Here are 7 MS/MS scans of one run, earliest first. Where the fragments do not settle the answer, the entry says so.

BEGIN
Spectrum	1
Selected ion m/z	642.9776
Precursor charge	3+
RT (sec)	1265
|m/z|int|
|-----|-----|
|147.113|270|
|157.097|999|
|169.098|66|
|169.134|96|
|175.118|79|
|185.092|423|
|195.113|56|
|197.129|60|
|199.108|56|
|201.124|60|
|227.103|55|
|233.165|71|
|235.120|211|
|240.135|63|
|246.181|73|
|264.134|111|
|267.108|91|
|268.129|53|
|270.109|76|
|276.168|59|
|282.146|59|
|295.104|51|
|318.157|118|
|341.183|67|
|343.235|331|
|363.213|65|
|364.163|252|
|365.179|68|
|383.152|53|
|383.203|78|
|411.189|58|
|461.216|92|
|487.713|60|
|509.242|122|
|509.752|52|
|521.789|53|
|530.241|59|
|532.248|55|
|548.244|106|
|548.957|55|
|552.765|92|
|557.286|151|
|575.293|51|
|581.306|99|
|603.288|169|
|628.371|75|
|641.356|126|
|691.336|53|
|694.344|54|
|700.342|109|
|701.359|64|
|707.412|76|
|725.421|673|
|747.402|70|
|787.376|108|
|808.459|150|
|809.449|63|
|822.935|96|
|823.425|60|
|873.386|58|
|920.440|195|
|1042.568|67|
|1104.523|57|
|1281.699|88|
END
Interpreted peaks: y1 at 147.113 | y2 at 246.181 | y3 at 343.235 | y6 at 628.371 | y7 at 725.421 | y7²⁺ at 363.213 | y17²⁺ at 920.440 | b2 at 185.092 | b3 at 282.146 | b4 at 411.189 | b5 at 548.244 | b8 at 787.376 | y7-H2O at 707.412 | y8-H3PO4 at 808.459 | y10-H3PO4 at 1042.568 | y10-H3PO4²⁺ at 521.789 | y13-H3PO4 at 1281.699 | y13-H3PO4²⁺ at 641.356 | y16-H3PO4²⁺ at 822.935 | b3-H2O at 264.134 | b5-H2O at 530.241 | b11-H3PO4 at 1104.523 | b11-H3PO4²⁺ at 552.765 | a2 at 157.097 | int. PA at 169.098 | int. PV-CO at 169.134 | int. PP at 195.113 | int. PV at 197.129 | int. TP at 199.108 | int. PE at 227.103 | int. HP at 235.120 | int. PAA at 240.135 | int. EH at 267.108 | int. PEH at 364.163 | int. PPEH at 461.216 | int. PEHPAA at 603.288
Top candidate: SPPEHPAAPHT(ph)PPSTPVK
Estimated confidence: 0.95
Mods: phosphorylation on T11 | Formula: C83H128N23O28P | Mass error: +3.8 ppm | Share of listed intensity explained: 74%

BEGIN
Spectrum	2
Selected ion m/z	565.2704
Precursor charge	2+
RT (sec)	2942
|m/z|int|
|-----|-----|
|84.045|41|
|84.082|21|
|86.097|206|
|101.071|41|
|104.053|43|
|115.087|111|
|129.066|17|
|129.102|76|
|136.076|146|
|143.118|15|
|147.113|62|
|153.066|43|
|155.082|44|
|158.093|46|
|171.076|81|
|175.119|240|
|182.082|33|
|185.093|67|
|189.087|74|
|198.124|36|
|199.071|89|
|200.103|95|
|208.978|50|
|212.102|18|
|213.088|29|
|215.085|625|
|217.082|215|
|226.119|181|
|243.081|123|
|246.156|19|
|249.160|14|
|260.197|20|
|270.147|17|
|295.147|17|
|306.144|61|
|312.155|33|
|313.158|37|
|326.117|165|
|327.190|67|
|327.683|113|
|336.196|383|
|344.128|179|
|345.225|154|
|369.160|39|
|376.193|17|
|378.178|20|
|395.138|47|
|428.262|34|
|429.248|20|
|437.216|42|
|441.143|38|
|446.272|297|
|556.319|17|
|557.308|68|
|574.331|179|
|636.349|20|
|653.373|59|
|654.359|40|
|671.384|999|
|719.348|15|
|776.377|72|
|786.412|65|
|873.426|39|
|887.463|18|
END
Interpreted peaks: y1 at 175.119 | y3 at 345.225 | y4 at 446.272 | y5 at 574.331 | y6 at 671.384 | y6²⁺ at 336.196 | y7 at 786.412 | y8 at 887.463 | b2 at 243.081 | b3 at 344.128 | y1-NH3 at 158.093 | y4-H2O at 428.262 | y4-NH3 at 429.248 | y5-H2O at 556.319 | y5-NH3 at 557.308 | y6-H2O at 653.373 | y6-NH3 at 654.359 | y6-H2O²⁺ at 327.190 | y6-NH3²⁺ at 327.683 | b3-H2O at 326.117 | b4-H2O at 441.143 | a2 at 215.085 | int. DP-CO at 185.093 | int. TD-CO at 189.087 | int. PQ-CO at 198.124 | int. TD-H2O at 199.071 | int. DP at 213.088 | int. TD at 217.082 | int. PQ at 226.119 | imm(Q-NH3) at 84.045 | imm(L/I) at 86.097 | imm(Q) at 101.071
Top candidate: C(pyrocam)VTDPQTGLR
Estimated confidence: 0.75

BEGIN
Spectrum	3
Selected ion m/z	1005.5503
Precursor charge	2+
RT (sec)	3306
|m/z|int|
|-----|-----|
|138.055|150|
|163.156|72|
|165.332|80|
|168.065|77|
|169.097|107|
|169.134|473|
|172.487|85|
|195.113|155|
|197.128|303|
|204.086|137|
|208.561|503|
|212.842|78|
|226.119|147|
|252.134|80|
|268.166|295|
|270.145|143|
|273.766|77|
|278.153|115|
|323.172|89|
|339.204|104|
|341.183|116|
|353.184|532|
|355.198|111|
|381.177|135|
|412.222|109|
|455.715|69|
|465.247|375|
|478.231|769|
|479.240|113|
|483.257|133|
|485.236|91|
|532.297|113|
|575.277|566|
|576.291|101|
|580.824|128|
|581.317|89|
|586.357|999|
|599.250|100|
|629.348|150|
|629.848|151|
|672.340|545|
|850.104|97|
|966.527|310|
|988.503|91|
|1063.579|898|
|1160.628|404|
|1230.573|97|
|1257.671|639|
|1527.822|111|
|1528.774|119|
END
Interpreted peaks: y5 at 586.357 | y9 at 966.527 | y10 at 1063.579 | y10²⁺ at 532.297 | y11 at 1160.628 | y11²⁺ at 580.824 | y12 at 1257.671 | y12²⁺ at 629.348 | b5 at 412.222 | b6 at 483.257 | b6-H2O at 465.247 | int. PAT-H2O at 252.134 | int. PVA at 268.166 | int. PAT at 270.145 | int. PQL at 339.204 | int. APAT at 341.183 | int. ASPV at 355.198 | int. PPAD at 381.177 | int. PPPAD at 478.231 | y12²⁺ isotope at 629.848
Top candidate: GASPVAPATPPPPPADPQLTK via the M+1 peak
Estimated confidence: 0.90
Mods: none | Formula: C91H145N23O28 | Share of listed intensity explained: 53%

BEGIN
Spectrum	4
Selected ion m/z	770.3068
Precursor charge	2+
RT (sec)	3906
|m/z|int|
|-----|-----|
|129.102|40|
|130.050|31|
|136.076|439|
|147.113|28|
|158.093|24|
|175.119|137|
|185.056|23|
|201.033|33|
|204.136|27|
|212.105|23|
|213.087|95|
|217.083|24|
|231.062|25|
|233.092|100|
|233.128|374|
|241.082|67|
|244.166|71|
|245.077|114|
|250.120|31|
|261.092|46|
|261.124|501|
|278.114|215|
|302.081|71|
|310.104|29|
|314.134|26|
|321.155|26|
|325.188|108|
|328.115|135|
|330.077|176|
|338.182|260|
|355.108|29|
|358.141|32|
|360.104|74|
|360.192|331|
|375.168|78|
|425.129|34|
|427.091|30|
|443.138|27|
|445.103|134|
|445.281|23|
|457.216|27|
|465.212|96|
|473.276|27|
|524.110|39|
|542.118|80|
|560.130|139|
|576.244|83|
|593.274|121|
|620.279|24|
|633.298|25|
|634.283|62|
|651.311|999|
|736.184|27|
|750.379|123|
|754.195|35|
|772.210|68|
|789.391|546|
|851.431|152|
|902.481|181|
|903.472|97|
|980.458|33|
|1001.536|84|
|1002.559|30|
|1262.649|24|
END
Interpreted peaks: y1 at 175.119 | y2 at 338.182 | y5 at 651.311 | y6 at 750.379 | y7 at 851.431 | b2 at 201.033 | b3 at 330.077 | b4 at 445.103 | b5 at 560.130 | y1-NH3 at 158.093 | y2-NH3 at 321.155 | y5-H2O at 633.298 | y5-NH3 at 634.283 | b4-H2O at 427.091 | b5-H2O at 542.118 | b7-H2O at 772.210 | a3 at 302.081 | int. SE at 217.083 | int. DD at 231.062 | int. ED at 245.077 | int. PSE at 314.134 | int. EDD at 360.104 | imm(Y) at 136.076
Top candidate: C(pyrocam)GEDDETVPSEYR
Estimated confidence: 0.75

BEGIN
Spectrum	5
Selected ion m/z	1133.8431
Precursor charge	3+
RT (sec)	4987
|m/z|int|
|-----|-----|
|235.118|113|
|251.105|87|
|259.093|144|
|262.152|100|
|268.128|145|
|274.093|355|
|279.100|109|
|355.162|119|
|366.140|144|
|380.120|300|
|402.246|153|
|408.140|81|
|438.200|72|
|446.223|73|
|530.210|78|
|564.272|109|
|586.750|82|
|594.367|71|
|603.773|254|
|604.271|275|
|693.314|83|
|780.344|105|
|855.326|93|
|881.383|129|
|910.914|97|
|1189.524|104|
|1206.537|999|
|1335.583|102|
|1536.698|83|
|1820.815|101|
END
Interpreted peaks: y2 at 262.152 | y5 at 564.272 | y6 at 693.314 | y7 at 780.344 | y8 at 881.383 | y11 at 1206.537 | y11²⁺ at 603.773 | y12 at 1335.583 | y17 at 1820.815 | y17²⁺ at 910.914 | y11-NH3 at 1189.524 | y11²⁺ isotope at 604.271
Top candidate: GETSVAN(deam)GSPSESSVSTPSTSLEPNNTSESSQSR via the M+1 peak
Estimated confidence: 0.45
Other contenders: GETSVANGSPSESSVSTPSTSLEPNNTSESSQSR via the M+2 peak, 0.15
A deamidated peptide is hard to tell from a heavier isotope of the unmodified one.

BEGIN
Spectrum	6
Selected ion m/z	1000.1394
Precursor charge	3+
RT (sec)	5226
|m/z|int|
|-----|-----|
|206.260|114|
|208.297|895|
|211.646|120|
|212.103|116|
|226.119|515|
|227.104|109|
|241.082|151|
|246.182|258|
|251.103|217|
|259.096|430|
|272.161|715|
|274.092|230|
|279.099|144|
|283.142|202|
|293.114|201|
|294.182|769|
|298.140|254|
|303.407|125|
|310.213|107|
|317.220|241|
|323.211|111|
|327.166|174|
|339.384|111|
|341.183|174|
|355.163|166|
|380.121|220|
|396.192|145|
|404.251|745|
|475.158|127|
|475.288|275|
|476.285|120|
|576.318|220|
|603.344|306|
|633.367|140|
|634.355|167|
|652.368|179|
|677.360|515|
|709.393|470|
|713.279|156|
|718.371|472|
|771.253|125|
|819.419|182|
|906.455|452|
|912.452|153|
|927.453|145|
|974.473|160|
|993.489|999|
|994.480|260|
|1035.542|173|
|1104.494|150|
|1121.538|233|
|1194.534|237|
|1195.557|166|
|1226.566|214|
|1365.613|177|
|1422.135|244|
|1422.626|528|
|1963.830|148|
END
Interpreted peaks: y2 at 246.182 | y3 at 317.220 | y4 at 404.251 | y5 at 475.288 | y6 at 603.344 | y7 at 718.371 | y8 at 819.419 | y9 at 906.455 | y10 at 993.489 | y11 at 1121.538 | y13 at 1365.613 | b3 at 272.161 | b7 at 652.368 | b8 at 709.393 | b11 at 1035.542 | b4-H2O at 341.183 | b7-H2O at 634.355 | int. GPQ at 283.142 | int. PPV at 294.182 | int. PAE at 298.140 | int. PQT at 327.166 | int. PAEG at 355.163 | int. PPVGPQ at 576.318
Top candidate: TVASPPVGPQTPAEGENDEQSSTDQASAVK via the M+1 peak
Estimated confidence: 0.80
Other contenders: TVASPPVGPQTPAEGEN(deam)DEQSSTDQASAVK, 0.20
A deamidated peptide is hard to tell from a heavier isotope of the unmodified one.

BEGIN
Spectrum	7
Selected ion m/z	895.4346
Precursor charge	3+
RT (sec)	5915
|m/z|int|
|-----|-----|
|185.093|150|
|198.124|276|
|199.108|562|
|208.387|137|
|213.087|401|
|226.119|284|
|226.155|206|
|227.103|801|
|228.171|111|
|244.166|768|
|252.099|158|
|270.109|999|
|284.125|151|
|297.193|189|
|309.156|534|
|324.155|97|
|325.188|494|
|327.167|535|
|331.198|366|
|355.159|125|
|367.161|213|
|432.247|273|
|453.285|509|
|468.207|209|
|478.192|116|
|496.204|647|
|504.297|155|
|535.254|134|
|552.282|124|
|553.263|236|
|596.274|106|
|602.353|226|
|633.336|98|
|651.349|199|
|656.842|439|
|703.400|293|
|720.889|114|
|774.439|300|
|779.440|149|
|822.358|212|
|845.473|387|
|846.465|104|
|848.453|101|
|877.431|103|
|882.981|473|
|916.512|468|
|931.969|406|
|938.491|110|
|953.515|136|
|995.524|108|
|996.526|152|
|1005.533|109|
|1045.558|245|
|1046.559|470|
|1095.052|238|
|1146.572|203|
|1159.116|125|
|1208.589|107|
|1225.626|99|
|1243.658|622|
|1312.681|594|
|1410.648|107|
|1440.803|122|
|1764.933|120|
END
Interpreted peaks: y2 at 244.166 | y3 at 331.198 | y4 at 432.247 | y6 at 602.353 | y7 at 703.400 | y8 at 774.439 | y9 at 845.473 | y10 at 916.512 | y11 at 1045.558 | y13 at 1243.658 | y14 at 1410.648 | y19²⁺ at 931.969 | y22²⁺ at 1095.052 | b3 at 270.109 | b4 at 367.161 | b5 at 496.204 | b8 at 822.358 | y2-H2O at 226.155 | y14-H3PO4 at 1312.681 | y14-H3PO4²⁺ at 656.842 | y15-H3PO4²⁺ at 720.889 | y19-H3PO4²⁺ at 882.981 | y24-H3PO4²⁺ at 1159.116 | b3-H2O at 252.099 | b5-H2O at 478.192 | a5 at 468.207 | int. SP at 185.093 | int. QP-CO at 198.124 | int. PT at 199.108 | int. PD at 213.087 | int. QP at 226.119 | int. PE at 227.103 | int. VK at 228.171 | int. PTQ-H2O at 309.156 | int. PEP at 324.155 | int. PGAV at 325.188 | int. PTQ at 327.167 | int. PGAVK at 453.285 | int. PTQPGA at 552.282 | int. PEPTQ at 553.263
Top candidate: GPDPEPTQPGAVKS(ph)PTEAAATGLTSPK
Estimated confidence: 0.98
Mods: phosphorylation on S14 | Formula: C112H183N30O44P | Mass error: +2.9 ppm | Share of listed intensity explained: 80%

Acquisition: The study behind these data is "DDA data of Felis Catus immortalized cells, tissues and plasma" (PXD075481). Origin (species): Felis catus. Tissue homogenized in 8 M urea, reduced (TCEP), alkylated (iodoacetamide), trypsin digested, C18 cleaned; nanoLC DDA on Q Exactive HF, mostly 4 h gradients, three replicate runs per tissue. Conditions of this sample: material: brain tissue; health: healthy. Proteins were cut into peptides with trypsin. Fragmentation by HCD; spectra measured on Q Exactive HF.